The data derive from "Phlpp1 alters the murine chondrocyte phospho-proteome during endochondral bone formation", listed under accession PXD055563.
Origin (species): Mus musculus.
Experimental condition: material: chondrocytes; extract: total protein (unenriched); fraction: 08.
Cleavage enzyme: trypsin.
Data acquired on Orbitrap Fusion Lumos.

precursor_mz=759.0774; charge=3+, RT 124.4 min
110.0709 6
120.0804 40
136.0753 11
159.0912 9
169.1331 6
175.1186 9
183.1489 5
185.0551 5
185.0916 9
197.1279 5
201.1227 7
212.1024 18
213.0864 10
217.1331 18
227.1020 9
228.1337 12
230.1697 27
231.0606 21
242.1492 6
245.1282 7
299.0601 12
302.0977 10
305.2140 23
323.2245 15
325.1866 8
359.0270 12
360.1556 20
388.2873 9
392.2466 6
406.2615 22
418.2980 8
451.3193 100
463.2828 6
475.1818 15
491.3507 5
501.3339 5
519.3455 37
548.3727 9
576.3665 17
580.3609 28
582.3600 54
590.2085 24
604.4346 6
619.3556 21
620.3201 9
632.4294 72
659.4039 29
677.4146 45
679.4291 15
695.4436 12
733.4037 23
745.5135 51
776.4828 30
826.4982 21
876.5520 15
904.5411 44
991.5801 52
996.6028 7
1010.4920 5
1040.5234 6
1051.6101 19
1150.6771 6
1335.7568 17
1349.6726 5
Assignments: 451.3193 y1, 582.3600 y2, 695.4436 y3, 1040.5234 y6, 406.2615 b1, 519.3455 b2, 632.4294 b3, 745.5135 b4, 876.5520 b5, 991.5801 b6, 501.3339 b2-H2O, 491.3507 a2, 604.4346 a3, 185.0916 internal DP-CO, 213.0864 internal DP, 217.1331 internal PF-CO, 231.0606 internal DD, 245.1282 internal PF, 360.1556 internal LMD, 475.1818 internal DPFD, 590.2085 internal PFDDD, 120.0804 imm. F, 305.2140 tag ion
Putative peptide: (tmtpro)-TIILMDPFDDDLMK(tmtpro), probability 0.99
Modifications: a TMTpro tag on the N-terminus and a TMTpro tag on K14
Molecular formula: C90[13C]14H169N17[15N]4O30S2
Monoisotopic mass: 2274.2137 Da
Intensity explained: 52%
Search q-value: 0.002
Protein match: Long-chain-fatty-acid--CoA ligase 5 (Acsl5, Q8JZR0)
Protein positions: 208-221
Protein's organism: Mus musculus
Residues the ladder does not order: P7-F8
Probably mixed in: (tmtpro)-SALTVQFVQGIFVEK(tmtpro), 3+, precursor 758.78. Ions: 463.2828 b2, 576.3665 b3, 580.3609 y2, 677.4146 b4, 679.4291 y3, 776.4828 b5, 826.4982 y4, 904.5411 b6, 996.6028 y6, 1051.6101 b7, 1150.6771 b8, 1335.7568 b10